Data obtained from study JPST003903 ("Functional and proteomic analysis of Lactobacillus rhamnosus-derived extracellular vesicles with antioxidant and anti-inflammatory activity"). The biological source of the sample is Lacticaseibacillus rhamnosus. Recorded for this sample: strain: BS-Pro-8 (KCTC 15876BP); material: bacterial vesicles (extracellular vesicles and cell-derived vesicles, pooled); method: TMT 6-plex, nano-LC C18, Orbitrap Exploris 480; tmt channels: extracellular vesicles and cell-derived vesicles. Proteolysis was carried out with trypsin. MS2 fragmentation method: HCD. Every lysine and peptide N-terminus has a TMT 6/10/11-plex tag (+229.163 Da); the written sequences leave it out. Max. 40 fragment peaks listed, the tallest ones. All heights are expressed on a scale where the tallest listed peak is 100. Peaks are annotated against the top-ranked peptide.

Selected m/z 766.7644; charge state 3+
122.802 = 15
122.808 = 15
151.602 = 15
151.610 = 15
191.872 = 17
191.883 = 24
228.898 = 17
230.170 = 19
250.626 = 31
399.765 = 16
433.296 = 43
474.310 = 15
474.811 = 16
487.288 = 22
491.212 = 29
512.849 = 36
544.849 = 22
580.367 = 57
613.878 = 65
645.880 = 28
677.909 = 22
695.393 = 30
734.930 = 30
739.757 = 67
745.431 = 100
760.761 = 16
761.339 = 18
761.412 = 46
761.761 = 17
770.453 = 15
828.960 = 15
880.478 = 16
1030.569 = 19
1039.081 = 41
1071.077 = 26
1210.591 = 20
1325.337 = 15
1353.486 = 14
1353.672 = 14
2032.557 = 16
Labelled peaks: 230.170 whole tag; 433.296 y2; 544.849 b5^2; 580.367 y3; 645.880 b7^2; 695.393 y4; 745.431 precursor-CH4SO^3; 760.761 precursor-H2O^3; 880.478 y6; 1210.591 y9
Hits:
1. KM(ox)QLLSDQNADFGK	90%
Mods: oxidation on M2; Chemical formula: C92[13C]12H171N22[15N]3O30S; Mass error: +2.4 ppm; Matched intensity: 33%; Cleavages seen: 6 of 13